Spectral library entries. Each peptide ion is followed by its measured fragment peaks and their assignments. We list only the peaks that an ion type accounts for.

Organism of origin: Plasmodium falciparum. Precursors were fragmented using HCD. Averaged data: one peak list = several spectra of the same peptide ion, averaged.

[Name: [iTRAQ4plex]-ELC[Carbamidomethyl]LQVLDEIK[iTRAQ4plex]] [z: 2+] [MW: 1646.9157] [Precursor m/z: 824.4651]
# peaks
- 1244.627;7.1 "b(9)"
- 887.475;7.5 "b(6)"
- 860.520;12.2 "y(6)"
- 815.459;7.4 "precursor-H2O²⁺"
- 788.410;24.1 "b(5)"
- 761.453;12.7 "y(5)"
- 660.353;11.2 "b(4)"
- 648.369;13.9 "y(4)"
- 547.266;15.9 "b(3)"
- 533.339;27.9 "y(3)"
- 519.270;11.1 "a(3)"
- 515.331;19.4 "y(3)-H2O"
- 404.299;41.1 "y(2)"
- 387.236;18.3 "b(2)"
- 291.215;100.0 "y(1)"
- 246.155;8.5 "a(1)"
- 145.109;25.1 "tag ion"
- 133.042;8.4 "immonium C(cam)"
END
Certainty: very strong, 99%